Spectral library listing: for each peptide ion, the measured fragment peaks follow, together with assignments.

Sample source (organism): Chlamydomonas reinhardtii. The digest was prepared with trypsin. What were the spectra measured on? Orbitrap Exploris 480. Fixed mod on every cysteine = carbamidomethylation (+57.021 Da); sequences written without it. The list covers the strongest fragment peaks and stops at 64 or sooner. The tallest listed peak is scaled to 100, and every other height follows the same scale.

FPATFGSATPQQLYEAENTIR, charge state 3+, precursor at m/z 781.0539
<pre>
1. 169.062=8
2. 175.120=39 "y1"
3. 186.088=45
4. 187.145=9
5. 197.129=11
6. 198.125=7 "internal PQ-CO"
7. 200.140=7
8. 204.103=9
9. 226.119=38 "internal PQ"
10. 230.078=6
11. 243.147=9 "y4-H2O^2"
12. 252.136=6
13. 275.115=6
14. 288.204=8 "y2"
15. 293.115=6 "internal YE"
16. 304.162=10
17. 337.152=9
18. 354.178=37 "internal PQQ"
19. 417.215=6 "b4"
20. 456.319=13
21. 503.296=18 "y4"
22. 553.270=8
23. 580.259=17
24. 614.297=7
25. 617.297=15
26. 631.776=9
27. 632.345=16 "y5"
28. 656.319=6
29. 663.299=12
30. 673.843=8 "y11-H2O^2"
31. 688.322=8
32. 703.375=45 "y6"
33. 715.344=8
34. 717.414=7
35. 727.293=12
36. 733.355=8
37. 748.858=7
38. 761.368=7 "b8-H2O"
39. 762.366=17
40. 779.376=6 "b8"
41. 814.412=7 "y7-H2O"
42. 826.368=9
43. 827.364=10
44. 832.419=61 "y7"
45. 844.399=8
46. 862.411=32 "b9-H2O"
47. 880.423=42 "b9"
48. 908.433=8
49. 909.435=11
50. 983.551=10
51. 995.481=100 "y8"
52. 1008.508=7
53. 1010.479=14
54. 1074.478=11
55. 1105.536=13 "b11"
56. 1108.566=35 "y9"
57. 1141.529=8
58. 1198.547=29
59. 1219.601=10 "y10-NH3"
60. 1233.592=7 "b12"
61. 1236.626=16 "y10"
62. 1262.540=16
63. 1311.632=7
64. 1347.630=7
</pre>
How sure: 99%

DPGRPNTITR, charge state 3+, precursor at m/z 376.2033
<pre>
1. 120.081=7
2. 125.072=4
3. 129.066=7
4. 129.103=70
5. 130.087=13
6. 136.076=27
7. 137.071=9
8. 141.067=5
9. 143.082=5
10. 143.118=4
11. 147.113=18
12. 158.093=6 "y1-NH3"
13. 159.077=6
14. 165.067=8
15. 167.082=4
16. 171.150=4
17. 173.056=6
18. 175.119=30 "y1"
19. 178.054=20
20. 183.077=100
21. 183.150=5
22. 185.093=15 "a2"
23. 185.130=5
24. 186.124=4 "y3-H2O^2"
25. 197.104=6
26. 197.166=5
27. 204.135=7
28. 211.145=4
29. 213.088=12 "b2"
30. 215.140=5
31. 242.187=8
32. 243.177=7
33. 244.094=8
34. 259.141=4 "y2-NH3"
35. 275.208=10
36. 276.167=16 "y2"
37. 303.215=8
38. 318.181=4
39. 322.188=4
40. 323.192=5
41. 337.862=25 "y9^3"
42. 339.241=6
43. 364.524=17
44. 367.236=4
45. 370.563=4
46. 370.898=6
47. 384.262=8
48. 388.294=6
49. 389.252=8 "y3"
50. 390.199=4
51. 401.288=5
52. 449.252=5 "y8-NH3^2"
53. 457.763=60 "y8^2"
54. 463.256=4
55. 485.346=21
56. 491.301=4
57. 495.296=4
58. 506.289=13 "y9^2"
59. 531.289=4
60. 565.129=6
61. 680.156=8
62. 701.398=16 "y6"
63. 756.473=6
64. 813.486=5
</pre>
How sure: 99%